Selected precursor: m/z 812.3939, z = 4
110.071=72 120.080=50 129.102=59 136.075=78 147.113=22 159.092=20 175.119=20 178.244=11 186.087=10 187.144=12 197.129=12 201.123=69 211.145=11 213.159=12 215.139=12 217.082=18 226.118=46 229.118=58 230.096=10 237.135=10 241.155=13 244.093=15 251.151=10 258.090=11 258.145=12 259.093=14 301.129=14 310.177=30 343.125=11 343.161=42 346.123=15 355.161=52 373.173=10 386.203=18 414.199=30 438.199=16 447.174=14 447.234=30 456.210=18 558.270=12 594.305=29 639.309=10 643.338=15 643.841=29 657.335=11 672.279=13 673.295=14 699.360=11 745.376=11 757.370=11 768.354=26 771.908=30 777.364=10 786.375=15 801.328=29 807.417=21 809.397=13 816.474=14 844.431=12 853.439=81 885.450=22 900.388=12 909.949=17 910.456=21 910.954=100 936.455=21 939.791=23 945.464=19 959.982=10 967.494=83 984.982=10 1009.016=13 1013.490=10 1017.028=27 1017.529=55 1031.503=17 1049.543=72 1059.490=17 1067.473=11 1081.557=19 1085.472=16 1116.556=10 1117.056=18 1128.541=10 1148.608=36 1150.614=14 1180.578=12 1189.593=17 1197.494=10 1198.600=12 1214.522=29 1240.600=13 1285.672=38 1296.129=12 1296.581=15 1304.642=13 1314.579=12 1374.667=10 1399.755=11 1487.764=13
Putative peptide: VENAPQETSEEVLDYGSLHVIENVFHYK (high)
PTMs: none
Elemental formula: C145H216N36O49
Theoretical neutral mass: 3245.5517 Da
Explained intensity: 70%
Neutral mass: 3245.546 Da
Order not fixed by the main ion series: V1-E2, P5-Q6, S9-E10, G16-L18, N23-V24
Ions assigned: y1+ at 147.113; y2+ at 310.177; y3+ at 447.234; y4+ at 594.305; y6+ at 807.417; y7+ at 936.455; y8+ at 1049.543; y9+ at 1148.608; y10+ at 1285.672; y10++ at 643.338; y13++ at 771.908; y14++ at 853.439; y15++ at 910.954; y16++ at 967.494; y17++ at 1017.028; y18++ at 1081.557; y20++ at 1189.593; y22++ at 1304.642; b2+ at 229.118; b3+ at 343.161; b4+ at 414.199; b6+ at 639.309; b7+ at 768.354; b10+ at 1085.472; b11+ at 1214.522; y1-H2O+ at 129.102; y14-H2O++ at 844.431; y20-H2O++ at 1180.578; y22-NH3++ at 1296.129; b10-H2O+ at 1067.473; b11-NH3+ at 1197.494; a2+ at 201.123; a4+ at 386.203; internal NA at 186.087; internal VL at 213.159; internal SE at 217.082; internal PQ at 226.118; internal HV at 237.135; internal EN at 244.093; internal LH at 251.151; internal GSL at 258.145; internal EE at 259.093; internal HY at 301.129; internal SEE at 346.123; internal PQE at 355.161; internal ETSE at 447.174; internal PQET at 456.210; Imm-H at 110.071; Imm-F at 120.080; Imm-Y at 136.075; y17++ isotope at 1017.529

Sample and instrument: The sample comes from Prevotella intermedia ATCC 25611 = DSM 20706. Sample details: strain: ATCC 25611; medium: brain-heart infusion and tryptic soy broth with hemin, vitamin K and cysteine; time: 24 h growth. Digestion was done with trypsin. Tandem mass spectra were obtained on Orbitrap Fusion Lumos.